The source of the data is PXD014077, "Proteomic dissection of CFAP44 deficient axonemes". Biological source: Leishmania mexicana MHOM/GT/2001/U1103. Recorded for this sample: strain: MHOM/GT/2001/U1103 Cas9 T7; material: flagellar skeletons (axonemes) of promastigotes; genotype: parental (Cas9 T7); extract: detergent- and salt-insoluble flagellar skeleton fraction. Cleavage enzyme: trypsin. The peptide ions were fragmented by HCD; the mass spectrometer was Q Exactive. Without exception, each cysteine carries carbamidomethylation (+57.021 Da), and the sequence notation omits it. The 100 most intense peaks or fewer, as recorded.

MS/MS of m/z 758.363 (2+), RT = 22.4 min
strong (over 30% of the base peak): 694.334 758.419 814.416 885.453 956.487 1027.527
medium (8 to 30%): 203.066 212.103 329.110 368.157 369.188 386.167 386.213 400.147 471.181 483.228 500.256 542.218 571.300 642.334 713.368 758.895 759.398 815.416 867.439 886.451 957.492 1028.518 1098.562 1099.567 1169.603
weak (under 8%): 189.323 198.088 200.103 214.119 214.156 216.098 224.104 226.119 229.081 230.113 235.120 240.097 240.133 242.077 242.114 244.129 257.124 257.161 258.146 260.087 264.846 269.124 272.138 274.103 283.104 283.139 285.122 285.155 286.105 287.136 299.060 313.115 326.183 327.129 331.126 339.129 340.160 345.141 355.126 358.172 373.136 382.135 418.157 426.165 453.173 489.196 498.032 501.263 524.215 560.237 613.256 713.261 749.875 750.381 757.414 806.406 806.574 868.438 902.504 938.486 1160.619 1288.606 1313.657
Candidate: SDGSAAAAATAAANPNR (0.99)
Monoisotopic mass: 1514.7073 Da
Share of listed intensity explained: 64%
Bond coverage: 13 of 16
Source protein: Anoctamin transmembrane domain-containing protein (LMXM_13_0740, E9AP98)
Residues: 915-931
Species: Leishmania mexicana
Precursor neutral mass: 1514.711 Da
Identified fragments: 386.213 y3; 500.256 y4; 571.300 y5; 642.334 y6; 713.368 y7; 814.416 y8; 885.453 y9; 956.487 y10; 1027.527 y11; 1098.562 y12; 1169.603 y13; 1313.657 y15; 203.066 b2; 260.087 b3; 418.157 b5; 489.196 b6; 272.138 y2-NH3; 369.188 y3-NH3; 483.228 y4-NH3; 867.439 y9-H2O; 938.486 y10-H2O; 242.077 b3-H2O; 329.110 b4-H2O; 400.147 b5-H2O; 471.181 b6-H2O; 542.218 b7-H2O; 613.256 b8-H2O; 198.088 int GSA-H2O; 212.103 int NP; 214.119 int AAA; 216.098 int GSA; 226.119 int AAT-H2O; 230.113 int SAA; 244.129 int AAT; 257.124 int AAN; 283.139 int ANP; 285.155 int AAAA; 287.136 int GSAA; 331.126 int DGSA; 501.263 y4 iso1; 815.416 y8 iso1; 868.438 y9-H2O iso1; 886.451 y9 iso1; 957.492 y10 iso1; 1099.567 y12 iso1